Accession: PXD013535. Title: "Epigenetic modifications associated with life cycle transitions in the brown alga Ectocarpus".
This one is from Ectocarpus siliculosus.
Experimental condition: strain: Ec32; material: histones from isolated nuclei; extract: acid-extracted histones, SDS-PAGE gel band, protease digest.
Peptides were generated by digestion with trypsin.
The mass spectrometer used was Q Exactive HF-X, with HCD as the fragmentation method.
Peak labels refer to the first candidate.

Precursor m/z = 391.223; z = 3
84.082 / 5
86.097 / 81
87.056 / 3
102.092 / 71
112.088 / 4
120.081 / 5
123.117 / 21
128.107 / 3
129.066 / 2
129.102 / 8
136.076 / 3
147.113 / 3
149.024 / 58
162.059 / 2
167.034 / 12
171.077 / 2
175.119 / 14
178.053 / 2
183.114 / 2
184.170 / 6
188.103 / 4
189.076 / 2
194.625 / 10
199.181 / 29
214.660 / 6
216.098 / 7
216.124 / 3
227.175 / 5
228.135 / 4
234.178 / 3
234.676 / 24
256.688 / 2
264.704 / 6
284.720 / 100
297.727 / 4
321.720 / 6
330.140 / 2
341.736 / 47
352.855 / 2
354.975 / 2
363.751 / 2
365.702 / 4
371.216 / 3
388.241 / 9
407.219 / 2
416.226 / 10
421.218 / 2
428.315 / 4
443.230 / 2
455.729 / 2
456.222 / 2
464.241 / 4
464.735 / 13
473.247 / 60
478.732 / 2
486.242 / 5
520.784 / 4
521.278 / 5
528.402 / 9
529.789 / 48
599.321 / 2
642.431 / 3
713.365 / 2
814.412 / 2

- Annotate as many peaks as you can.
  y1	175.119
y3	388.241
y3^2	194.625
y6^2	365.702
y7^2	416.226
y8^2	473.247
y9^2	529.789
b2	227.175
y3-NH3	371.216
y4-NH3	486.242
y5-NH3	599.321
y6-NH3	713.365
y7-NH3	814.412
y7-H2O^2	407.219
y8-H2O^2	464.241
y8-NH3^2	464.735
y9-H2O^2	520.784
y9-NH3^2	521.278
a2	199.181
internal NT-CO	188.103
internal NT	216.098
internal LN	228.135
internal NTN	330.140
imm. L/I	86.097
imm. N	87.056
imm. R-NH3	112.088

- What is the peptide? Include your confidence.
  ILNTNIDGRR, probability 0.99

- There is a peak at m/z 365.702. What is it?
  The annotation at m/z 365.702 is y6^2, which stands for the last 6 residues (NIDGRR), charge 2+.

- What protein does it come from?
  40S ribosomal protein S18 (Esi_0174_0006, D8LGL2), residues 55 to 64.